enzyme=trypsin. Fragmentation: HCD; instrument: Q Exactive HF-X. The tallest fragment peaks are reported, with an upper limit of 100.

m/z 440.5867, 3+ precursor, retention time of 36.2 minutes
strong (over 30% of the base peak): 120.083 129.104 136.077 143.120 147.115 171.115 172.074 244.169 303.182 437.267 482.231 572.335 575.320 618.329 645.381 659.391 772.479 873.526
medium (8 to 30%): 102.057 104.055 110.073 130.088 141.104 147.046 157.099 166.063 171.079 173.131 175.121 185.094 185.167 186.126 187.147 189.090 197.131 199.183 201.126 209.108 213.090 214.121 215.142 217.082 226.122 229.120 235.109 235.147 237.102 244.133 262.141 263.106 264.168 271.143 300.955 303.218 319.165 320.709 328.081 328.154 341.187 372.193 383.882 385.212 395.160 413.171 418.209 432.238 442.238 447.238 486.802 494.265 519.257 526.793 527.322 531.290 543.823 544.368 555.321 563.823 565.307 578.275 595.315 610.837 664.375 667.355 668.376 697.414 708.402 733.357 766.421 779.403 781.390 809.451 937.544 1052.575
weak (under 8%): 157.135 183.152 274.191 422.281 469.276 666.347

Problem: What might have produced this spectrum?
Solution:
  VAPDKTILYGDK [99%]

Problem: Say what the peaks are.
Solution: y(1)-H2O+ 129.104; y(1)-NH3+ 130.088; immonium Y 136.077; a(2)+ 143.120; y(1)+ 147.115; b(2)+ 171.115; y(2)-H2O+ 244.133; y(2)+ 262.141; y(3)+ 319.165; PDK internal 341.187; y(10)+++ 383.882; PDKT internal 442.238; y(8)++ 469.276; y(4)+ 482.231; b(5)-NH3+ 494.265; y(9)++ 526.793; PDKTI internal 555.321; y(10)++ 575.320; y(5)+ 595.315; y(11)++ 610.837; y(6)+ 708.402; y(7)+ 809.451; y(8)+ 937.544; y(9)+ 1052.575